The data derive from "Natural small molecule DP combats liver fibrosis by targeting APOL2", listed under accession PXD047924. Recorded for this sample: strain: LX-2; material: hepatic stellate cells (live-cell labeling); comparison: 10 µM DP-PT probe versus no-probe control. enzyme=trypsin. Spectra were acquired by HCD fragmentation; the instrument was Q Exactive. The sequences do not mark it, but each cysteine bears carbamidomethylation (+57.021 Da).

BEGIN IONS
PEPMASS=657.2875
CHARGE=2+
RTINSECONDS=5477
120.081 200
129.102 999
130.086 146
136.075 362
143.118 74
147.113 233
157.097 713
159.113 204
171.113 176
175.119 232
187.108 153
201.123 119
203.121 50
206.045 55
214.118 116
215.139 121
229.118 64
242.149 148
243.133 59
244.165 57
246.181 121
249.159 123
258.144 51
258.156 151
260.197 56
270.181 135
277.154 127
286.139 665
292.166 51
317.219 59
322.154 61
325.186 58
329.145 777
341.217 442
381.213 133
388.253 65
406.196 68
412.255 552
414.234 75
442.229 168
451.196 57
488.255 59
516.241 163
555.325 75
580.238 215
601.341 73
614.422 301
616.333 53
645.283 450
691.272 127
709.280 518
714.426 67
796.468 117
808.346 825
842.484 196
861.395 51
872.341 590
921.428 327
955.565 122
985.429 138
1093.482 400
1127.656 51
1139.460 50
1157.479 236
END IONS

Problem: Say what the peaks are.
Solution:
175.119	y1 +R
322.154	y2 +M(+15.99)
451.196	y3 +E
580.238	y4 +E
709.280	y5 +E
872.341	y6 +Y
985.429	y7 +L
1157.479	y9 +GD
157.097	b1 +(+43.01)-L
214.118	b2 +G
329.145	b3 +D
442.229	b4 +L
1139.460	b9
258.156	y2-CH4SO
516.241	y4-CH4SO
645.283	y5-CH4SO
691.272	y5-H2O
808.346	y6-CH4SO
921.428	y7-CH4SO
1093.482	y9-CH4SO
129.102	a1
414.234	a4
286.139	GDL internal
406.196	LYE internal
136.075	immonium Y

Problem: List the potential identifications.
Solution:
1. (+43.01)-LGDLYEEEM(+15.99)R (fairly high)

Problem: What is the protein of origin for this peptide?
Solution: Vimentin (VIM, P08670), residues 146 to 155.

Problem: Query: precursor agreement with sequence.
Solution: The theoretical value, m/z 657.2875, yields a relative error of -0.1 ppm.